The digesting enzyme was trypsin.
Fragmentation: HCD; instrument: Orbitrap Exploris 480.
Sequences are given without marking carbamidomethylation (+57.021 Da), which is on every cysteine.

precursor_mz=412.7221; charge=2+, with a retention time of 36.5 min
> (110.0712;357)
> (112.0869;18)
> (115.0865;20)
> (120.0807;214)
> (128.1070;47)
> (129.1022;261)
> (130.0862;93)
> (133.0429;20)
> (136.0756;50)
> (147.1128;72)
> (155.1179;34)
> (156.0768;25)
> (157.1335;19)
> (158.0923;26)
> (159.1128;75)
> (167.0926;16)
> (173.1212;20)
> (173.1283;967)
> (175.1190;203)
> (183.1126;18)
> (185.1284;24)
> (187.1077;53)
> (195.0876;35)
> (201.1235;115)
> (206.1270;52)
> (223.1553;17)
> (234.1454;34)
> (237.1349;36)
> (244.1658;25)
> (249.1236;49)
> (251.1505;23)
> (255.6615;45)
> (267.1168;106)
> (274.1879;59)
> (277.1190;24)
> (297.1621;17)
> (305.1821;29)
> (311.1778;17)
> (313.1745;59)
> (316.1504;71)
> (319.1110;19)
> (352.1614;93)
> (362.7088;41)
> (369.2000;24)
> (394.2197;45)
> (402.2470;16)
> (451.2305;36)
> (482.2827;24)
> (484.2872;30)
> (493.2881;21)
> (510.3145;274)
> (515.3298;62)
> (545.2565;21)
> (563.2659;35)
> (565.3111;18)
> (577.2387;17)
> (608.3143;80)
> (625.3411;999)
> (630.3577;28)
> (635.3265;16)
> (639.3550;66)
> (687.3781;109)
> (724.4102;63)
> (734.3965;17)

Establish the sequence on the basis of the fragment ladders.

A precursor at m/z 412.7221 with charge 2+ means a neutral mass of 823.430 Da.

y series, C-terminal end first, starting from the mass of water plus a proton (19.018):
y1 175.1190: +156.1012 = R
y? 402.2470: +227.1280 = a gap consistent with A + R, or L/I + N, or Q + V
y? 515.3298: +113.0828 = L/I
y? 630.3577: +115.0279 = D
y? 687.3781: +57.0204 = G
Spacing between the final y ion and MH+: 137.06 = H

Putting the steps together: HGDL[227.1280 Da]R. This is not a full sequence. Each L may be isoleucine.

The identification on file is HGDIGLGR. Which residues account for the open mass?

227.1280 Da is GLG, whose residues add up to 227.127.
Calculated mass 823.430 Da; observed 823.430 Da.

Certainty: firm, 99%
Assigned peaks:
110.0712: immonium H
112.0869: immonium R-NH3
158.0923: y1-NH3
167.0926: a2
175.1190: y1
195.0876: b2
402.2470: y4
515.3298: y5
630.3577: y6
687.3781: y7